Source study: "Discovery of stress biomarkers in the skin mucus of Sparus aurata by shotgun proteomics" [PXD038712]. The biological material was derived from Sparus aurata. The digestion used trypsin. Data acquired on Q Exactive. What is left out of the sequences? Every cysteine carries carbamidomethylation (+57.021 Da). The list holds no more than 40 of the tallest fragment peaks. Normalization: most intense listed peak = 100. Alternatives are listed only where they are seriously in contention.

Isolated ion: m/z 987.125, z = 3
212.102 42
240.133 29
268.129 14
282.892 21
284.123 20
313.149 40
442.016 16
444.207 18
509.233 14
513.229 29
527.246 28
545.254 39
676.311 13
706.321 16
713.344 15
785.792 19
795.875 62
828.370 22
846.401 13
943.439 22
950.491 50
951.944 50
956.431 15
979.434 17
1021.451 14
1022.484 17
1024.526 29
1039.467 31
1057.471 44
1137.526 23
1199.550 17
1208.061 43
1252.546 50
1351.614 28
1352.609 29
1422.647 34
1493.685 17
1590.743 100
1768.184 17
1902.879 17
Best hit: TPSTGTPADTQPNTPAAVDDSTKTEEAEK
Match confidence: highly likely
Competing matches: -
Modified residues: none
Elemental formula: C121H195N33O53
Theoretical neutral mass: 2958.3578 Da
Share of listed intensity explained: 81%
Bonds covered: 14 of 28
Protein: Chromodomain helicase DNA binding protein 4a (CHD4, A0A671WNP1)
Protein's organism: Sparus aurata
Residues the ladder does not order: T1-G5, P7-A8, T10-Q11, P12-N13, S21-K23, T24-K29
Peak labels:
1590.743 → y15
795.875 → y15^2
951.944 → y18^2
1252.546 → y11
1057.471 → b11
1208.061 → y23^2
212.102 → internal-PN
313.149 → internal-PNT
545.254 → b6
1422.647 → y13
1039.467 → b11-18
1352.609 → y12+i
513.229 → internal-PADTQ
240.133 → internal-PAA
527.246 → b6-18
1351.614 → y12
1137.526 → y10
828.370 → b9
943.439 → y18-17^2
284.123 → internal-PAD
444.207 → b5
1199.550 → y23-17^2
1902.879 → y18
1493.685 → y14
1022.484 → y9
706.321 → y6
713.344 → b8
268.129 → b3-18
846.401 → y16^2
676.311 → y12^2